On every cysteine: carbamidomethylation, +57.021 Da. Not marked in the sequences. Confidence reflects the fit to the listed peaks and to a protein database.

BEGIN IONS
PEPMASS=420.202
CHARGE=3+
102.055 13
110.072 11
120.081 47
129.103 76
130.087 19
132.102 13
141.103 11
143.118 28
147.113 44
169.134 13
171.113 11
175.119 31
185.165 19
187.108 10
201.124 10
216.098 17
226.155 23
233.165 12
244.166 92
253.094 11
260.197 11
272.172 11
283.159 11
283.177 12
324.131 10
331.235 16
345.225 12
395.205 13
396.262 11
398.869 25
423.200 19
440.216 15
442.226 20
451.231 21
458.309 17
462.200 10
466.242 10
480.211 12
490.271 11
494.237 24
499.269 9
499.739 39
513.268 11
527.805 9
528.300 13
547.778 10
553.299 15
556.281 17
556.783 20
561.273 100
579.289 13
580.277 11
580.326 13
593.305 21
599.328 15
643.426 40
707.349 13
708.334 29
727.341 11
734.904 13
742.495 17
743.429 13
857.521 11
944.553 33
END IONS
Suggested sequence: M[Oxidation]IDRFEFER - 99%
PTMs: oxidation on M1
Chemical formula: C55H83N15O17S
Neutral mass: 1257.584 Da
Order not shown by the fragments: F7-E8
Peak annotations:
m/z 175.119: y1
m/z 451.231: y3
m/z 580.277: y4
m/z 727.341: y5
m/z 442.226: y6++
m/z 499.739: y7++
m/z 556.281: y8++
m/z 398.869: precursor-CH4SO+++
m/z 102.055: E immonium
m/z 120.081: F immonium
m/z 556.783: y8++ iso1

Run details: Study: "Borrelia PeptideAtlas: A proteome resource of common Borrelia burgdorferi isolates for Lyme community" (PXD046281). Sample: Borreliella burgdorferi. Recorded for this sample: run type: fraction series; strain: B31-5A4; extract: total proteome, high pH reversed-phase fractionation; fraction: fraction 10.